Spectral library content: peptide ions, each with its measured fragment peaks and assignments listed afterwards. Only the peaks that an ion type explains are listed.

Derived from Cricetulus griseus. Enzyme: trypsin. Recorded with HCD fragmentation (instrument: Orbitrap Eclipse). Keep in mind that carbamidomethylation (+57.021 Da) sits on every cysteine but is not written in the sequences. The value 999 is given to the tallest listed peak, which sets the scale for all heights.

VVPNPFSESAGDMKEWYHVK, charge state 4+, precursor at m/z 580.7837
171.150 813 a2
199.145 326 b2
246.182 145 y2
383.240 104 y3
410.241 124 b4
456.226 98 int(PNPF)
507.298 183 b5
560.785 276 y8^2+
637.632 209 y16^3+
646.810 386 y10^2+
682.328 238 y11^2+
707.997 231 y18^3+
725.845 615 y12^2+
790.368 151 y13^2+
833.880 752 y14^2+
861.427 200 y6
907.415 188 y15^2+
946.936 142 y16-H2O^2+
955.943 999 y16^2+
989.523 130 y7
1292.612 99 y10
Confidence in the match: 99%